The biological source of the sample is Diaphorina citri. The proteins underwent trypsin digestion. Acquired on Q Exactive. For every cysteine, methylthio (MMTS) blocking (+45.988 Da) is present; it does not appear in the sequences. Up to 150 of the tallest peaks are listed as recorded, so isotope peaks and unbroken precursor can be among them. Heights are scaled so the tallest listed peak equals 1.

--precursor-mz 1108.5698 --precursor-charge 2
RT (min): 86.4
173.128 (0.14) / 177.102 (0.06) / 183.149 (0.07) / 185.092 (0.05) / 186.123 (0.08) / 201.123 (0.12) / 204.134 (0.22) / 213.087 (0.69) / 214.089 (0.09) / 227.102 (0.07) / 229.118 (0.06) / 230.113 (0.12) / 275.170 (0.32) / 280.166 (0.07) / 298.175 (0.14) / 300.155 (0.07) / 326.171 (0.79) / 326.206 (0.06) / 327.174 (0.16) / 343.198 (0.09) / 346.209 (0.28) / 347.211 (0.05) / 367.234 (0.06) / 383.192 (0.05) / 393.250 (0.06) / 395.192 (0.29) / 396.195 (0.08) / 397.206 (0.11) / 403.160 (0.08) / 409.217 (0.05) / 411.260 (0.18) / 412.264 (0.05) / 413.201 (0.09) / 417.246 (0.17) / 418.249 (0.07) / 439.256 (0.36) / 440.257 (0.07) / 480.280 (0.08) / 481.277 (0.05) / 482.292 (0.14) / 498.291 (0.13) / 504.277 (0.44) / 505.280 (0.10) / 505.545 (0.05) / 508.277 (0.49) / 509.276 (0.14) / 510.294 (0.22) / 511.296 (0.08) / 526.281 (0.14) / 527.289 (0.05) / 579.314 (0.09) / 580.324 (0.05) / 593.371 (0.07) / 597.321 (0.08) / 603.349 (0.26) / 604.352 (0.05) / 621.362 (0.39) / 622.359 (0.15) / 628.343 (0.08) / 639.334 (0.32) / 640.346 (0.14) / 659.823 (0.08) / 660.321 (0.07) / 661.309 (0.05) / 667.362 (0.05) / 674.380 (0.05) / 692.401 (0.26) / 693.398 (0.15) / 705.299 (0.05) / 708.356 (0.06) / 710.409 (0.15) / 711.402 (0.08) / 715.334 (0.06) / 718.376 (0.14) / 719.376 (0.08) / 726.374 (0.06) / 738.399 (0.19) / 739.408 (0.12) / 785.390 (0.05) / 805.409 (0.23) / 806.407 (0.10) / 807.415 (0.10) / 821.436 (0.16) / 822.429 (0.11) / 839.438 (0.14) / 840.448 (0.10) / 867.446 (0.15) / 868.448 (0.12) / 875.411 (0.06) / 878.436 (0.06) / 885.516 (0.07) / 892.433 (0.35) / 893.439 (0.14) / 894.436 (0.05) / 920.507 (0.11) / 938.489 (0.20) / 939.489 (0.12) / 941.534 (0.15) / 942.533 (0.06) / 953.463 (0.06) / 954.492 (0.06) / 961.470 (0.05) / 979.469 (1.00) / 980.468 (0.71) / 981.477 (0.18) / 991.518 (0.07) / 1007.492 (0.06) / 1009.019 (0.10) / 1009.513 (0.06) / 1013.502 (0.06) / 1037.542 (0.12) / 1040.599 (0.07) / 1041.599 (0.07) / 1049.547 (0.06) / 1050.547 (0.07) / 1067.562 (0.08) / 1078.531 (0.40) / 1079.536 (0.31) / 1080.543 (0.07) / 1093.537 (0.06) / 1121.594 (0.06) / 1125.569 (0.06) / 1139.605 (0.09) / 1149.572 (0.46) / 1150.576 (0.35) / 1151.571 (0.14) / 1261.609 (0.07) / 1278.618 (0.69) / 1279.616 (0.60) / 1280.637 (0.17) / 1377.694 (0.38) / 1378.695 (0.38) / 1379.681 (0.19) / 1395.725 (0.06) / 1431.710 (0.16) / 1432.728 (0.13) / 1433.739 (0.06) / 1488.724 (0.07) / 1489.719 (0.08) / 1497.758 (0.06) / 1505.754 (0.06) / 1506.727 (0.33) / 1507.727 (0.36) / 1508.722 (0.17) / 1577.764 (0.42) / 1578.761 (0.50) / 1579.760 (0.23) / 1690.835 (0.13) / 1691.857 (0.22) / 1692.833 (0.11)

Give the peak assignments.
y2 at 204.134, y3 at 275.170, y4 at 346.209, y5 at 417.246, y6 at 504.277, y7 at 603.349, y8 at 718.376, y9 at 805.409, y10 at 892.433, y11 at 979.469, y12 at 1078.531, y13 at 1149.572, y14 at 1278.618, y15 at 1377.694, y16 at 1506.727, y17 at 1577.764, y18 at 1690.835, b2 at 201.123, b3 at 298.175, b4 at 413.201, b5 at 526.281, b7 at 710.409, b10 at 1067.562, y2-H2O at 186.123, y10-NH3 at 875.411, y16-H2O at 1488.724, b3-H2O at 280.166, b4-H2O at 395.192, b5-H2O at 508.277, b6-H2O at 621.362, b7-H2O at 692.401, b8-H2O at 821.436, b9-H2O at 920.507, b10-H2O at 1049.547, a2 at 173.128, a5 at 498.291, int PD-CO at 185.092, int PD at 213.087, int DL at 229.118, int SAA at 230.113, int AEV at 300.155, int LPD at 326.171, int LPDL at 439.256, int PDLLA at 510.294, int PDLLAE at 639.334, int PD iso1 at 214.089, int LPD iso1 at 327.174, y4 iso1 at 347.211, b4-H2O iso1 at 396.195, y5 iso1 at 418.249, int LPDL iso1 at 440.257, y6 iso1 at 505.280, b5-H2O iso1 at 509.276, int PDLLA iso1 at 511.296, b5 iso1 at 527.289, y7 iso1 at 604.352, b6-H2O iso1 at 622.359, y8 iso1 at 719.376, y9 iso1 at 806.407, y9 iso2 at 807.415, y10 iso1 at 893.439, y10 iso2 at 894.436, y11 iso1 at 980.468, y11 iso2 at 981.477, b10-H2O iso1 at 1050.547, y12 iso1 at 1079.536, y12 iso2 at 1080.543, y13 iso1 at 1150.576, y13 iso2 at 1151.571, y14 iso1 at 1279.616, y15 iso1 at 1378.695, y16-H2O iso1 at 1489.719, y16 iso1 at 1507.727, y16 iso2 at 1508.722, y17 iso1 at 1578.761, y17 iso2 at 1579.760

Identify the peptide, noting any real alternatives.
SLPDLLAEVEAVSSSDVSAAAGK
Estimated confidence: 99%

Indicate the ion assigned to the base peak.
m/z 979.469 is assigned as y11, that is, the last 11 residues (SSSDVSAAAGK), charge 1+.

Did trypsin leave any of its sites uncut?
No missed sites.

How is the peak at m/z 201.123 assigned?
Ion b2 is the peak at m/z 201.123: the first 2 residues (SL), charge 1+.

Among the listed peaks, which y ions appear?
y2, y3, y4, y5, y6, y7, y8, y9, y10, y11, y12, y13, y14, y15, y16, y17 and y18.